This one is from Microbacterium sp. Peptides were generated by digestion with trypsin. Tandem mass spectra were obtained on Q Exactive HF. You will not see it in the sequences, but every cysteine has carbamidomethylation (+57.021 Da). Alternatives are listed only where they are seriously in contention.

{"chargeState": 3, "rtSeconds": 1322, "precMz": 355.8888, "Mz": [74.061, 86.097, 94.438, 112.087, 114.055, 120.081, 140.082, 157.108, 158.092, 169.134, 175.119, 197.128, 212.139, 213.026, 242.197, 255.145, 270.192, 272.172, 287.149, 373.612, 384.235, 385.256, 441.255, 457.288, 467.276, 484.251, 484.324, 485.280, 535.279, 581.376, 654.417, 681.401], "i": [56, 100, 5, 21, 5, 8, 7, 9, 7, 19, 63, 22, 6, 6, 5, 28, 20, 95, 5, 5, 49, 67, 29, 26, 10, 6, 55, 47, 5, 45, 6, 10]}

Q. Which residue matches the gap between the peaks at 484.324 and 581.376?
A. That is a gap of 97.052, so it matches proline (P) (residue mass 97.053).

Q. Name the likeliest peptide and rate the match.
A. RLNTPVIPR, 0.99

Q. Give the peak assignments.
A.
  74.061 T immonium
  86.097 L/I immonium
  112.087 R-NH3 immonium
  157.108 y1-H2O
  158.092 y1-NH3
  169.134 int. PV-CO
  175.119 y1
  197.128 int. PV
  242.197 a2
  255.145 y2-NH3
  270.192 b2
  272.172 y2
  384.235 b3
  385.256 y3
  457.288 a4
  467.276 b4-H2O
  484.324 y4
  485.280 b4
  581.376 y5
  681.401 b6

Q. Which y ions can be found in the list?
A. y1, y2, y3, y4 and y5.